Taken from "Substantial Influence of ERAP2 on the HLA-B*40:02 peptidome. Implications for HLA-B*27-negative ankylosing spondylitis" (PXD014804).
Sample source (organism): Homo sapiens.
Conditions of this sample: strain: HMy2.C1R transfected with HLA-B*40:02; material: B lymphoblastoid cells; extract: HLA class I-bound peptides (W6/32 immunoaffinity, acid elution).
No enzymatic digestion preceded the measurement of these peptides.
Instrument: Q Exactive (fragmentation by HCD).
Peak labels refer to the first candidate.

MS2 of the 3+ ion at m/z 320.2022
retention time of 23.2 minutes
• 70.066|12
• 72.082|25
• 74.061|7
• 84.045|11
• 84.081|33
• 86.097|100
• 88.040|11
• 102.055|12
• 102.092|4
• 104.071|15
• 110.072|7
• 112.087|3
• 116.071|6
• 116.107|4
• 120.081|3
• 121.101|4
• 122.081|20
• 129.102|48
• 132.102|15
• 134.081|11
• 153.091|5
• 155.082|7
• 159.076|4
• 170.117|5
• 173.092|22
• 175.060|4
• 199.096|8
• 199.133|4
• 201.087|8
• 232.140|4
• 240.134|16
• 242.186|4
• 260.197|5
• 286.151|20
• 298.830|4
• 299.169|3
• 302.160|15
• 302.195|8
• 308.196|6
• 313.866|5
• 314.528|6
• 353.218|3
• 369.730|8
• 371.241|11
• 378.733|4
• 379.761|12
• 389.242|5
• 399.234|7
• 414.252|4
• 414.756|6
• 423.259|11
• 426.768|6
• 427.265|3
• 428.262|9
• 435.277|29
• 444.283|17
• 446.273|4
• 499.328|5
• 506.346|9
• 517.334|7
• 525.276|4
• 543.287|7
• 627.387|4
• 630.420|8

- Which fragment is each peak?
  {"132.102": "y1 +L", "260.197": "y2 +K", "389.242": "y3 +E", "517.334": "y4 +K", "630.420": "y5 +L", "379.761": "y6++ +K", "444.283": "y7++ +E", "201.087": "b2 +AE", "414.252": "b7++", "242.186": "y2-H2O", "499.328": "y4-H2O", "435.277": "y7-H2O++", "173.092": "a2", "314.528": "precursor-NH3+++", "84.045": "imm E-H2O", "84.081": "imm K-NH3", "86.097": "imm L/I", "102.055": "imm E"}

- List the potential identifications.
  AEKLKEKL
Confidence: good
Competing matches: nothing close